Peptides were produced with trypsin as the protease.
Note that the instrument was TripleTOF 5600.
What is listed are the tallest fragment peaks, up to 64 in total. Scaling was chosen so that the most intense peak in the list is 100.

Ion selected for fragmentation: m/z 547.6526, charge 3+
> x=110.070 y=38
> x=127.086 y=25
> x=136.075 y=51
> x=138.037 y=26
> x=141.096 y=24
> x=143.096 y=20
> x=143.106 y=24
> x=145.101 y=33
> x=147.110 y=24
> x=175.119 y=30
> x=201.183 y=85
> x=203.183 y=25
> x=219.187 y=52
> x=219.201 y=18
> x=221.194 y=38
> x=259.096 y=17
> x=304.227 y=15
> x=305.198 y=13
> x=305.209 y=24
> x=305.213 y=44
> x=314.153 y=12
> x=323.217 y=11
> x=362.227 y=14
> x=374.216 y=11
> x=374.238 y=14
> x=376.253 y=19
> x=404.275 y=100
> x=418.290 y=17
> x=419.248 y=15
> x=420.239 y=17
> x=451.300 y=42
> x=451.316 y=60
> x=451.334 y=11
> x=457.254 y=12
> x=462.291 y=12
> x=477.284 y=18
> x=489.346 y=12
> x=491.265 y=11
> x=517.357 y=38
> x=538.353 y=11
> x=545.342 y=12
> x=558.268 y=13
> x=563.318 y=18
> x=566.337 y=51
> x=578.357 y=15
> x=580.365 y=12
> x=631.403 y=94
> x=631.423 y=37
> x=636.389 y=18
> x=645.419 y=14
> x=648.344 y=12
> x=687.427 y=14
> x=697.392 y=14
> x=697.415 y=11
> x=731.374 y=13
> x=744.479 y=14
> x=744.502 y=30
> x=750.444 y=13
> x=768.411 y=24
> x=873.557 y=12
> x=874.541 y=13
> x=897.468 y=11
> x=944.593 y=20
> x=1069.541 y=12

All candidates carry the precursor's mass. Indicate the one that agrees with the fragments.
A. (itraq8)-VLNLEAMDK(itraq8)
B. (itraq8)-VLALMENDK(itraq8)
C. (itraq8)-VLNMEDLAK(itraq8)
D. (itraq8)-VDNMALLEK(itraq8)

Choice A ((itraq8)-VLNLEAMDK(itraq8)).

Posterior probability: 99%
Labelled peaks: 451.316 [y1], 566.337 [y2], 697.392 [y3], 768.411 [y4], 897.468 [y5], 404.275 [b1], 517.357 [b2], 631.403 [b3], 744.502 [b4], 305.209 [whole tag]